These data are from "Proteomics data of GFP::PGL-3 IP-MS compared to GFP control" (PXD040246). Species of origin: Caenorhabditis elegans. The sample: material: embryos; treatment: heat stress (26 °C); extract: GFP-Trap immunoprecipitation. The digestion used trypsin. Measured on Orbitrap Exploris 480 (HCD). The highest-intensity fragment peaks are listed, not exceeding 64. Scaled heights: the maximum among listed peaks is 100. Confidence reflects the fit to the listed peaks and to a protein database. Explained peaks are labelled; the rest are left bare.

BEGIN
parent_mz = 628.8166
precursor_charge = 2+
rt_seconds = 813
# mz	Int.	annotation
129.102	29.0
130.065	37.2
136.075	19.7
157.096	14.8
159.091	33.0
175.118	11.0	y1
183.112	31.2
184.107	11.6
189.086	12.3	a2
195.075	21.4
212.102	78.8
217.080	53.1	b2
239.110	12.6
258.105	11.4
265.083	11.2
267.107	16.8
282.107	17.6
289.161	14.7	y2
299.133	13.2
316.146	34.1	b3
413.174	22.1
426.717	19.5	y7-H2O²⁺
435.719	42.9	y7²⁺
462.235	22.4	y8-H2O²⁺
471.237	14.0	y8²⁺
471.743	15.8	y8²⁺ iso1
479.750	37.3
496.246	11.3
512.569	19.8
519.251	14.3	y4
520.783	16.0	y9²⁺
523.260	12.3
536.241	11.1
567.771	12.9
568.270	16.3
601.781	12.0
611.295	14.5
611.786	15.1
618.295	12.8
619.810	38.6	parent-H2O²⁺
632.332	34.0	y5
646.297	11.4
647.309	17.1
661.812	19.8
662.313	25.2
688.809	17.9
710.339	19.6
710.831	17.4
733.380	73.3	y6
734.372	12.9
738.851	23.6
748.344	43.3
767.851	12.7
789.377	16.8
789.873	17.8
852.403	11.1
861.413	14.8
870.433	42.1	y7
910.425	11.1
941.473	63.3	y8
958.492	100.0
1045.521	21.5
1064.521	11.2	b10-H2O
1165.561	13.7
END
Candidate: SEVAHTLTENR
Confidence in the match: 99%
Not ruled out: none in contention
Modifications: none | Elemental formula: C51H85N17O20 | Calculated monoisotopic mass: 1255.6157 Da | Precursor error: +2.4 ppm | Bond coverage: 8 of 10 | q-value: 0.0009 | From protein: Serine/threonine-protein kinase akt-2 (akt-2, Q9XTG7) | Species: Caenorhabditis elegans | Observed mass: 1255.619 Da